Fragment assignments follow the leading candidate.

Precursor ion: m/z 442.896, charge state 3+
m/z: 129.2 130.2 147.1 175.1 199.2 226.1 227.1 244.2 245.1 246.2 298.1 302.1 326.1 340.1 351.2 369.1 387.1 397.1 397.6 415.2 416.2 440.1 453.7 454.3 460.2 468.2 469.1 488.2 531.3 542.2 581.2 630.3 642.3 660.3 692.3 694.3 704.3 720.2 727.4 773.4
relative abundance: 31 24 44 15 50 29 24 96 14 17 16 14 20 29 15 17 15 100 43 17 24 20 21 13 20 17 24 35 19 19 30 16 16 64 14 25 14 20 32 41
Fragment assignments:
ion	m/z
y1 +K	147.1
y2 +P	244.2
y8^2	469.1
y9^3 +I	351.2
b9^2	542.2
y1-18	129.2
y2-18	226.1
y3-17	340.1
ID: M(+15.99)EITDHNLLPK (90%)
Mods: oxidation on M1; Elemental formula: C57H95N15O19S; Matched intensity: 26%; Protein match: Clostridial hydrophobic (Tery_2459, Q112A3); Species: Trichodesmium erythraeum; Measured neutral mass: 1325.666 Da; Residues the ladder does not order: M1-E2, T4-L9

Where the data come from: Organism(s): Trichodesmium erythraeum IMS101. Experimental condition: strain: IMS101. Peptides were generated by digestion with trypsin. Recorded on Orbitrap Fusion. Expect fragment mass errors of up to 0.5 m/z.